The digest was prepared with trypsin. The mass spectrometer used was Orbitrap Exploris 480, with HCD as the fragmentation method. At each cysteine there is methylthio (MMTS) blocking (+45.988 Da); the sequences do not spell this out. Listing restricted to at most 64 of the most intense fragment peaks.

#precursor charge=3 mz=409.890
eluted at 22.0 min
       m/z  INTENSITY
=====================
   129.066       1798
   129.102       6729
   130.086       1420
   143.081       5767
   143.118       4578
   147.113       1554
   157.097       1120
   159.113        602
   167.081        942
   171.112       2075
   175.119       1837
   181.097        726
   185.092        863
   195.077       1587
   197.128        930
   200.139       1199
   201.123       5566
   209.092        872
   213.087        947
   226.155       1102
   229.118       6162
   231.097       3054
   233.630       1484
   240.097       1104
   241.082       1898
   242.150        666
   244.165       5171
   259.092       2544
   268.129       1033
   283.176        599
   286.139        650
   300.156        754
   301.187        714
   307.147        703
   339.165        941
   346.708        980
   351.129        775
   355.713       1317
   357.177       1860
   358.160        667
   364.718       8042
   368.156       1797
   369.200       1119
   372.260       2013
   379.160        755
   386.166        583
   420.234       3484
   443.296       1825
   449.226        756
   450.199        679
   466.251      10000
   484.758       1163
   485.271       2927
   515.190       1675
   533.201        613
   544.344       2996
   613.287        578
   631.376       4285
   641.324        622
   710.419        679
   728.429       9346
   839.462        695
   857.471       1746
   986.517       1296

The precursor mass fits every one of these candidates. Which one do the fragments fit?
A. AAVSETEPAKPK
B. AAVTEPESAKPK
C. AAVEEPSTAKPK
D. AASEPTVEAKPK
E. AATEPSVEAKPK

C, namely AAVEEPSTAKPK. The matched b and y ions number 7 for A, 7 for B, 12 for C, 5 for D and 5 for E.

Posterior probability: 99%
Assignments: 728.429 y7; 364.718 y7++; 129.102 y1-H2O; 143.081 b2; 244.165 y2; 631.376 y6; 420.234 y8-H2O++; 544.344 y5; 485.271 internal-PSTAK; 372.260 y3; 357.177 internal-PSTA; 443.296 y4; 857.471 y8; 147.113 y1; 130.086 y1-NH3; 355.713 y7-H2O++; 986.517 y9; 484.758 y9-H2O++; 226.155 y2-H2O; 268.129 internal-PST-H2O; 300.156 internal-AVE; 301.187 internal-TAK; 839.462 y8-H2O; 710.419 y7-H2O; 358.160 internal-VEE; 242.150 b3; 286.139 internal-PST; 283.176 internal-TAK-H2O